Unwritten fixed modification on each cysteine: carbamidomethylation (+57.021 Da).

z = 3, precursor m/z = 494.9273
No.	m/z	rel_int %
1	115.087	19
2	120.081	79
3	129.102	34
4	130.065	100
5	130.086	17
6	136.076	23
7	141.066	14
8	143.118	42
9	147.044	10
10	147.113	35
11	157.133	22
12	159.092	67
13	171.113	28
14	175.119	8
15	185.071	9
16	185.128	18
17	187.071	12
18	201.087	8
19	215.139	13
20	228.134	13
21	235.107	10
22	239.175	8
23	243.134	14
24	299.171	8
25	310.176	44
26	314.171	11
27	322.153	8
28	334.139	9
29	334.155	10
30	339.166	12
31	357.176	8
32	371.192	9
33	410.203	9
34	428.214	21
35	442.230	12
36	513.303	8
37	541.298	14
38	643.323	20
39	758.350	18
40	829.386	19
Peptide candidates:
1. VAIEAGIADFWYK - 99%
Modifications: none
Formula: C72H103N15O19
Bonds covered: 7 of 12
Protein: Transketolase (tktA, B6EMW0)
Taxon: Aliivibrio salmonicida
Order not fixed by the main ion series: V1-A2, I3-G6, F10-W11
Peak labels: 147.113 y1 +K, 310.176 y2 +Y, 643.323 y4 +FW, 758.350 y5 +D, 829.386 y6 +A, 171.113 b2 +VA, 541.298 b6, 129.102 y1-H2O, 130.086 y1-NH3, 143.118 a2, 513.303 a6, 157.133 internal-AI-CO, 185.128 internal-AI, 187.071 internal-AD, 201.087 internal-EA, 215.139 internal-IE-CO, 243.134 internal-IE, 314.171 internal-AIE, 334.139 internal-ADF, 334.155 internal-FW, 357.176 internal-GIAD, 371.192 internal-IEAG, 120.081 F immonium, 136.076 Y immonium, 159.092 W immonium

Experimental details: Source species: Aliivibrio salmonicida LFI1238. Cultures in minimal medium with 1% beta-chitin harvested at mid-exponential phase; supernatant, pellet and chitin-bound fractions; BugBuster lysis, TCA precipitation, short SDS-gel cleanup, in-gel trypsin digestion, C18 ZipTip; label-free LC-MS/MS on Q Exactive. Sample conditions: strain: LFI1238; medium: minimal medium with 1% beta-chitin as sole carbon source; time: mid-exponential phase. Peptides were generated by digestion with trypsin. Setup: Q Exactive, HCD.